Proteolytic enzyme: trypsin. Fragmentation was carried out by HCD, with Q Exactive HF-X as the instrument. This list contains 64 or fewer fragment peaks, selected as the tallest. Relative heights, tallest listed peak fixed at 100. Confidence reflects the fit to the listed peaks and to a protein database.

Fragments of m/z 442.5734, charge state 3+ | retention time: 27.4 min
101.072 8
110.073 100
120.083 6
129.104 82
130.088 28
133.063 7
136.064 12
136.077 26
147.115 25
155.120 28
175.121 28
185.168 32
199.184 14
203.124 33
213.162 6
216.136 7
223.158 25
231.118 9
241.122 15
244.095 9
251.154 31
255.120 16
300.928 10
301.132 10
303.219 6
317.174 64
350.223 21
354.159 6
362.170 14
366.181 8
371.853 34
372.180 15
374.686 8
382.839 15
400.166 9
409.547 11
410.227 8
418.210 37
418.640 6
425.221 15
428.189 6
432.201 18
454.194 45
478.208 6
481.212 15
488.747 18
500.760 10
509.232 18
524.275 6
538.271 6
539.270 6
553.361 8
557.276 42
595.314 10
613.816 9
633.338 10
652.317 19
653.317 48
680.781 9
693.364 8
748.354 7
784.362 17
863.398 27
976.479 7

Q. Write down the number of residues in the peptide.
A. A total of 11 residues.

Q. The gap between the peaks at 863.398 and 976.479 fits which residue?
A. The peaks are 113.081 apart, matching leucine or isoleucine (L/I) with residue mass 113.084.

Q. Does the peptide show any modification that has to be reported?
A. Yes; deamidation on N5.

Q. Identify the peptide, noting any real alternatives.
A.
#1 VLHIN[Deamidated]DSKNER	very high, 99%

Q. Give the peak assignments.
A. 175.121 = y1, 418.210 = y3, 633.338 = y5, 317.174 = y5 2+, 374.686 = y6 2+, 863.398 = y7, 432.201 = y7 2+, 976.479 = y8, 488.747 = y8 2+, 557.276 = y9 2+, 371.853 = y9 3+, 613.816 = y10 2+, 409.547 = y10 3+, 213.162 = b2, 350.223 = b3, 693.364 = b6, 185.168 = a2, 366.181 = internal-HIN[Deamidated], 481.212 = internal-HIN[Deamidated]D, 110.073 = imm(H)